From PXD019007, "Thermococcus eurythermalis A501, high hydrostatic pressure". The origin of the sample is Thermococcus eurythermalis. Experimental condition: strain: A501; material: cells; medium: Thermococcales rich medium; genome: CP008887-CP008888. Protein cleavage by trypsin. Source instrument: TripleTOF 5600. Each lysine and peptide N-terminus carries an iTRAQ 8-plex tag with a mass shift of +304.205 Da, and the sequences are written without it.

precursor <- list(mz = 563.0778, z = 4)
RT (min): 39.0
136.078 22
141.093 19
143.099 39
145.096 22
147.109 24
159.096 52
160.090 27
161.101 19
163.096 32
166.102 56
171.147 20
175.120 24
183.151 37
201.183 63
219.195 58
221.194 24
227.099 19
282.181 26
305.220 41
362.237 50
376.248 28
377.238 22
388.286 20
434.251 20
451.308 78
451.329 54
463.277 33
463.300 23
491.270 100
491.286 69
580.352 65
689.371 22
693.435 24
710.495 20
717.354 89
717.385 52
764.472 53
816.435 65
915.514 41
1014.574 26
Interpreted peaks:
mz,ion
282.181,int. PLA
362.237,b1
451.308,y1
463.277,a2
491.270,b2
580.352,y2
689.371,a4
693.435,y3
717.385,b4
764.472,y4
816.435,b5
915.514,b6
1014.574,b7
Likeliest peptide: GEPEVVVFNPLAIEK [confident]
Formula: C90[13C]14H169N23[15N]2O29 | Theoretical neutral mass: 2248.2928 Da | Precursor mass error: -4.8 ppm | Share of listed intensity explained: 40% | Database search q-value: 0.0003 | Protein match: Uncharacterized protein (TEU_01815, A0A097QRR8) | Residues: 614-628 | Protein's organism: Thermococcus eurythermalis